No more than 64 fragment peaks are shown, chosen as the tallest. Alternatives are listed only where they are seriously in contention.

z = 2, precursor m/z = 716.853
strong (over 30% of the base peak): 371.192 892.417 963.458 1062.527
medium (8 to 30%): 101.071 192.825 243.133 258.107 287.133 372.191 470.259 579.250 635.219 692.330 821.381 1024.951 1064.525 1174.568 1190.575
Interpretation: LEQVAAEISGMER (prob. 0.90)
Modified residues: none; Explained intensity: 83%; Backbone bonds with an ion: 7 of 12; Stretches of unproven order: L1-E2, S9-R13
Peak annotations:
101.071,imm Q
243.133,b(2)
258.107,EQ internal
287.133,y(2)-NH3
371.192,b(3)
470.259,b(4)
579.250,y(5)
692.330,y(6)
821.381,y(7)
892.417,y(8)
963.458,y(9)
1062.527,y(10)
1190.575,y(11)

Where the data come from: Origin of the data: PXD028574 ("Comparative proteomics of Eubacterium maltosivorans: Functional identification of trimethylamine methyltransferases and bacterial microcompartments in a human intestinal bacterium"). Sample origin: Eubacterium maltosivorans. Sample conditions: material: cells; medium: basal medium with 2.5 g/L peptone and 2.5 g/L yeast extract; treatment: betaine; dose: 20 mM; time: late exponential phase. The protease here was trypsin. Fragment spectra were generated by HCD and measured on Orbitrap Exploris 480.